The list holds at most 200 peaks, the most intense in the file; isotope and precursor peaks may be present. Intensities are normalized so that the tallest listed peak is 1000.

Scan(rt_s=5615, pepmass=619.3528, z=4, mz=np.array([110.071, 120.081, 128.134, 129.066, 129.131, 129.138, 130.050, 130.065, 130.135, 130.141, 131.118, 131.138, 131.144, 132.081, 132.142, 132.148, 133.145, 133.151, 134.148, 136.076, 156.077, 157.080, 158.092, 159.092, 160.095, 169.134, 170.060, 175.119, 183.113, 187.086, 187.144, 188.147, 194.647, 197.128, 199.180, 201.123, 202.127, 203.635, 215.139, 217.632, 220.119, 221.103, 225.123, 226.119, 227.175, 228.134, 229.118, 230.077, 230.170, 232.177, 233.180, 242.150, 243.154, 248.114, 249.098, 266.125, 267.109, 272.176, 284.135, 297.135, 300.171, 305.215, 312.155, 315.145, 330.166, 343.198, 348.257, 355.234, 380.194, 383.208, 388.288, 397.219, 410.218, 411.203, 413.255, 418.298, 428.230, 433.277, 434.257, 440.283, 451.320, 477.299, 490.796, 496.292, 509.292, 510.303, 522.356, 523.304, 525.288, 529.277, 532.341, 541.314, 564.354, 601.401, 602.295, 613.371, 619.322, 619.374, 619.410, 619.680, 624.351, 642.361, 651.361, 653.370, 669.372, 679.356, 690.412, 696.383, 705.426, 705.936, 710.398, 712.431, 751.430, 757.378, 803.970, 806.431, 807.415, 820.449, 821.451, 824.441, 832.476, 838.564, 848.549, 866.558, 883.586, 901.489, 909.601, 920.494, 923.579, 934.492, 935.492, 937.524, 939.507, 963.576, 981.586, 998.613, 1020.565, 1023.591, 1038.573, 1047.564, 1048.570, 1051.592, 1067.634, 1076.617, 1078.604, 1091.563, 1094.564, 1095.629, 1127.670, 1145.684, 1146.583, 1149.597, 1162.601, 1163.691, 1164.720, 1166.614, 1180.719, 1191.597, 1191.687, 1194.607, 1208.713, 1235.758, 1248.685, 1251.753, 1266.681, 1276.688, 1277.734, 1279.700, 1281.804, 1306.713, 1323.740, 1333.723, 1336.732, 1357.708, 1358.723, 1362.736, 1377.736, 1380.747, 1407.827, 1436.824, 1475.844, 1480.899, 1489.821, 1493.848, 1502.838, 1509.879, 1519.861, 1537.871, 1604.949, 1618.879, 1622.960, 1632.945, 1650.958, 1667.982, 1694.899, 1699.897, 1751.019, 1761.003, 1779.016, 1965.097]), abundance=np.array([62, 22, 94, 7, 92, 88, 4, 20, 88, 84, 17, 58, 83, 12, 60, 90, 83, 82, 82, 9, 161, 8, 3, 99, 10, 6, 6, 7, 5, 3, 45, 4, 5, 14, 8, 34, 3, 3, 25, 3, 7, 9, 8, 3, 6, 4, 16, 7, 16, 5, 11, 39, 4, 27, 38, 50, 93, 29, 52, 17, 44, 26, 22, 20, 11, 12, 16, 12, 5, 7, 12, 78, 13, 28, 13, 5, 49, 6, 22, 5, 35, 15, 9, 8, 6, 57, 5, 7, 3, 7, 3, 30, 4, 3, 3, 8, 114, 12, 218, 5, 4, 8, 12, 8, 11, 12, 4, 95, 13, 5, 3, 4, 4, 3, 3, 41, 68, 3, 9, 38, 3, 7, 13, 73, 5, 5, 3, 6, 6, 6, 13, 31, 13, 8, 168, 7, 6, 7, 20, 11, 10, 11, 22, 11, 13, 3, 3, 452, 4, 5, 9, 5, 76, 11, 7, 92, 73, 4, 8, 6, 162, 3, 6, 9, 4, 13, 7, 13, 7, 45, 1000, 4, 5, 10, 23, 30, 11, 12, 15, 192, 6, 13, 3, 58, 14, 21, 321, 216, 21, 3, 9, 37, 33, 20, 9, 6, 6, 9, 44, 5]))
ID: (tmtpro)-EK(tmtpro)DNIDITLQWLIQH
ID confidence: firm
Also possible: none close
Modified residues: a TMTpro tag on the N-terminus and a TMTpro tag on K2
Calculated mass: 2473.3826 Da
Precursor mass error: -0.2 ppm
Bond coverage: 14 of 14
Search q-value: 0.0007
Stretches of unproven order: none
Ion assignments:
- y1, 156.08
- y2, 284.14
- y3, 397.22
- y4, 510.30
- y5, 696.38
- y6, 824.44
- y7, 937.52
- y8, 1038.57
- y10, 1266.68
- b1, 434.26
- b2, 866.56
- b3, 981.59
- b4, 1095.63
- b5, 1208.71
- b6, 1323.74
- b7, 1436.82
- b8, 1537.87
- b9, 1650.96
- b10, 1779.02
- b11, 1965.10
- y2-18, 266.13
- y2-17, 267.11
- y3-17, 380.19
- y5-17, 679.36
- y6-17, 807.42
- y7-17, 920.49
- y8-18, 1020.57
- y11-17, 1362.74
- b2-18, 848.55
- b3-18, 963.58
- b4-17, 1078.60
- b5-17, 1191.69
- b6-17, 1306.71
- b6-18^2, 653.37
- b7-17^2, 710.40
- b8-18, 1519.86
- b9-18, 1632.95
- b10-18, 1761.00
- a2, 838.56
- a4, 1067.63
- a5, 1180.72
- a8, 1509.88
- a9, 1622.96
- a10, 1751.02
- IT-28 internal, 187.14
- IT-18 internal, 197.13
- LI-28 internal, 199.18
- ID-28 internal, 201.12
- IT internal, 215.14
- LI internal, 227.18
- NI internal, 228.13
- ID internal, 229.12
- DN internal, 230.08
- LQ internal, 242.15
- WL-28 internal, 272.18
- WL internal, 300.17
- DIT-18 internal, 312.16
- QW internal, 315.15
- DIT internal, 330.17
- TLQ internal, 343.20
- LIQ internal, 355.23
- WLI internal, 413.26
- LQW internal, 428.23
- TLQW internal, 529.28
- LQWL internal, 541.31
- immonium H, 110.07
- immonium W, 159.09
- tag ion, 305.22
- reporter, 128.13
- reporter, 129.13
- reporter, 129.14
- reporter, 130.14
- reporter, 130.14
- reporter, 131.14
- reporter, 131.14
- reporter, 132.14
- reporter, 132.15
- reporter, 133.15
- reporter, 133.15
- reporter, 134.15
- y1 M+1, 157.08
- immonium W M+1, 160.10
- IT-28 internal M+1, 188.15
- ID-28 internal M+1, 202.13
- LQ internal M+1, 243.15

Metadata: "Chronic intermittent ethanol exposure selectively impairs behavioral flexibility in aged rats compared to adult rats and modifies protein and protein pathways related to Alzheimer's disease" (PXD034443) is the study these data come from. Source organism: Rattus norvegicus. The sample: material: hippocampus; time: aged (70 weeks old at start); tmt mix: ethanol gavage and water gavage rats; fraction: 7. The enzyme used for digestion was trypsin. Data acquired on Q Exactive HF.